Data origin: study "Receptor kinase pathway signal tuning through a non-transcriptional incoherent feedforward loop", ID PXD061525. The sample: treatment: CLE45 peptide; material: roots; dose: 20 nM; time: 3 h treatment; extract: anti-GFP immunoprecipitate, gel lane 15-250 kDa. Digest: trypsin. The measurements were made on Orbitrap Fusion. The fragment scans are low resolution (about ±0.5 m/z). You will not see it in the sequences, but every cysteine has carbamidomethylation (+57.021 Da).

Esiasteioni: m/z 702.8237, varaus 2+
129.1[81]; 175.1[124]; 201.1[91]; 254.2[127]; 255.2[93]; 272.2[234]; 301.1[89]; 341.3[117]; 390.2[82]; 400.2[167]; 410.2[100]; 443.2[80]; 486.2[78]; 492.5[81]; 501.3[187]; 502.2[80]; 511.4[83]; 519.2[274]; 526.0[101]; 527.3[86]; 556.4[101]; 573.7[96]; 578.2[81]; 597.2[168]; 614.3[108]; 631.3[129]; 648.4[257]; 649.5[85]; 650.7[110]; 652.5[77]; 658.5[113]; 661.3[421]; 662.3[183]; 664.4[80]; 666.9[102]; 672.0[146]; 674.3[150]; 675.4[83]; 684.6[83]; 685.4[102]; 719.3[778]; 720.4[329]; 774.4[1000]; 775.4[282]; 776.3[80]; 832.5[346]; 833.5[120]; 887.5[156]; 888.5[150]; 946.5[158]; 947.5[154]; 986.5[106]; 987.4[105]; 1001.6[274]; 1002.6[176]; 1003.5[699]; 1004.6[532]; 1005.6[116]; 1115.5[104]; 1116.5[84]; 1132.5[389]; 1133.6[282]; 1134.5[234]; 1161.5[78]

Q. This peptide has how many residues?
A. Length: 12 residues.

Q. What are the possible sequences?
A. GADCNIICTQPR (confidence 99%)

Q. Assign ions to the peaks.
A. b2 (129.1); y1 (175.1); y2-H2O (254.2); y2 (272.2); y3 (400.2); y4 or y8++ (501.3); b6-NH3 (614.3); b6 (631.3); y5 (661.3); y5 isotope (662.3); y11++ (674.3); y6 (774.4); y6 isotope (775.4); y7 (887.5); y8 (1001.6); y8 isotope (1002.6); b10-H2O (1115.5); y9 (1161.5)

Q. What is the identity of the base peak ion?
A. mz=774.4; ion=y6; description=the last 6 residues (ICTQPR), charge 1+

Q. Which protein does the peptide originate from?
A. DExH-box ATP-dependent RNA helicase DExH1 (At2g35920, F4ILR7), residues 275 to 286 (shared; other genes: 2).